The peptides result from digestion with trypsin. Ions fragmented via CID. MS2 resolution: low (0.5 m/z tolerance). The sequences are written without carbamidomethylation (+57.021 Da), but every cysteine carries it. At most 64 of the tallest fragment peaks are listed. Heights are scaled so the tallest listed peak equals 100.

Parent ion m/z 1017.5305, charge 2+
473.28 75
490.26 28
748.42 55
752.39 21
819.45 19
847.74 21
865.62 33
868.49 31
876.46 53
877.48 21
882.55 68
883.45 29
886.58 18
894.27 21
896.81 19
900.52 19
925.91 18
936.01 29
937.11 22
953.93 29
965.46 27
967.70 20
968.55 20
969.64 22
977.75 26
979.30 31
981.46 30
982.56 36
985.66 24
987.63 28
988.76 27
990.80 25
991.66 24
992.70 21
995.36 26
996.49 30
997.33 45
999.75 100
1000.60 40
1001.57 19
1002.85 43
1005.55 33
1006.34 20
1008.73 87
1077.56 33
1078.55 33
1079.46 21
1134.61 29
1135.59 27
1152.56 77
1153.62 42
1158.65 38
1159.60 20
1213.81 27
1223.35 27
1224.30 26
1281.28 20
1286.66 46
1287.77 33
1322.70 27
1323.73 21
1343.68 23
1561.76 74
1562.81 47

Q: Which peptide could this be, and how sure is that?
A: IINELEGIFEGAGW(+31.99)NVIK
Estimated probability: 90%

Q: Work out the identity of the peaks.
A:
473.28: y4
748.42: y6
752.39: b7-NH3
819.45: y7
876.46: y8
877.48: y8 M+1
882.55: b8
883.45: b8 M+1
1005.55: y9
1008.73: p-H2O²⁺
1134.61: y10-H2O
1152.56: y10
1153.62: y10 M+1
1158.65: b10
1159.60: b10 M+1
1286.66: b12
1287.77: b12 M+1
1322.70: y12
1323.73: y12 M+1
1343.68: b13
1561.76: b14
1562.81: b14 M+1